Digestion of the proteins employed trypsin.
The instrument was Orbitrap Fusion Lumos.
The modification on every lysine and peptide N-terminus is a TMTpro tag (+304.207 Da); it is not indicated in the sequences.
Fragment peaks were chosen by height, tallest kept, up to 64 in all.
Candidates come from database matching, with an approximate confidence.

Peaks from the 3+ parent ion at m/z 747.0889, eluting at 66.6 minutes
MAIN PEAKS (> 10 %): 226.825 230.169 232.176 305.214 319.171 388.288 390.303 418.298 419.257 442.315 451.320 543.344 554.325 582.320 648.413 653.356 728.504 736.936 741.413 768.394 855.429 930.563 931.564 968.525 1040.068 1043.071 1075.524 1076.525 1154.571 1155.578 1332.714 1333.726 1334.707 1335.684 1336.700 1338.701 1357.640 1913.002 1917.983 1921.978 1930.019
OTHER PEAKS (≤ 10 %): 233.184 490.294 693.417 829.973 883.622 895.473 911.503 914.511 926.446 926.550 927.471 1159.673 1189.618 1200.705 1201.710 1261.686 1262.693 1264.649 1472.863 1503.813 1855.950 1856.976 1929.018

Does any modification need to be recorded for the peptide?
No, none to report.

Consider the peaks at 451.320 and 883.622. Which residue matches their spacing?
Between the peaks lies a gap of 432.302, matching lysine (K) with a TMTpro tag, for which the residue mass is 432.302.

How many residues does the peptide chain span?
Residues: 11.

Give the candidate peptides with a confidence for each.
NYWSALDSDKK [99%]

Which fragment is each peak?
b1 = 419.257; whole tag = 305.214; y1 = 451.320; b2 = 582.320; y2^2 = 442.315; y4^2 = 543.344; b7 = 1154.571; a2 = 554.325; b3 = 768.394; parent-NH3^3 = 741.413; b4 = 855.429; y5 13C = 1201.710; y5 = 1200.705; y2 = 883.622

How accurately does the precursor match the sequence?
Theoretical m/z = 747.0895, thus error = -0.8 ppm.

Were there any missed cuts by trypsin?
The sequence shows 1: after K10.

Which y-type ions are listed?
y1, y2, y4 and y5.

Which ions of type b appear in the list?
b1, b2, b3, b4 and b7.